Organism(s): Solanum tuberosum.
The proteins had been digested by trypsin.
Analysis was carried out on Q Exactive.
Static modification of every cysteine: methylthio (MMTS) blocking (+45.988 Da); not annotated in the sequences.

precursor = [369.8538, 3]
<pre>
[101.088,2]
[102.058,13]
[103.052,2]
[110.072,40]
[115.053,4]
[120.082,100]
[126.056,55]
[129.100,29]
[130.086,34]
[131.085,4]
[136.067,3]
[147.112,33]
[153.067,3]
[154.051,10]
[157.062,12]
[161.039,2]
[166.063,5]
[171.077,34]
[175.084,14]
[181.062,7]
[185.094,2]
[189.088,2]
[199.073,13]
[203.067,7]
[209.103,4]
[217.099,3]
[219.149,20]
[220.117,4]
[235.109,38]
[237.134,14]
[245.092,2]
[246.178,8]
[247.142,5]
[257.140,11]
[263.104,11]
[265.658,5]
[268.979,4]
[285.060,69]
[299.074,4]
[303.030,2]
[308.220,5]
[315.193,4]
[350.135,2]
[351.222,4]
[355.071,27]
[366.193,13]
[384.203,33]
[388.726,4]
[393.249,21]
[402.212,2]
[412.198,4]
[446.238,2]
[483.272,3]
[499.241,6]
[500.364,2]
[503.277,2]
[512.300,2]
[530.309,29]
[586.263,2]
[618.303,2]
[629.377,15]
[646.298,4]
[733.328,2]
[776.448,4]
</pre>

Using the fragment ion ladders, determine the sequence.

Precursor (3+) at m/z 369.8538: neutral mass 1106.540 Da.

y series, C-terminal residue first, counted from water plus a proton (19.018):
y1 147.112: +128.094 = K
y2 246.178: +99.066 = V
y3 393.249: +147.071 = F
y4 530.309: +137.060 = H
y5 629.377: +99.068 = V
y6 776.448: +147.071 = F
From: last y ion; to: whole peptide (MH+); difference: 331.10 = a gap that this step does not resolve

From these steps alone: <331.10>FVHFVK.

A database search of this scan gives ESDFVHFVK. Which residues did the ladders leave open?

Gap 331.10 -> ESD (331.102)
The peptide's calculated mass is 1106.540 Da.

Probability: 99%
Peaks accounted for: {"imm. F": 120.082, "imm. H": 110.072, "y1-NH3": 130.086, "y1": 147.112, "int(FVH)": 384.203, "y4": 530.309, "y3": 393.249, "y5": 629.377, "b2-H2O": 199.073, "y2": 246.178, "y4++": 265.658, "y6": 776.448, "y5++": 315.193, "y6++": 388.726, "int(VHFV)": 483.272, "y4-H2O": 512.300, "y7++": 446.238, "int(SDF)": 350.135, "a2": 189.088}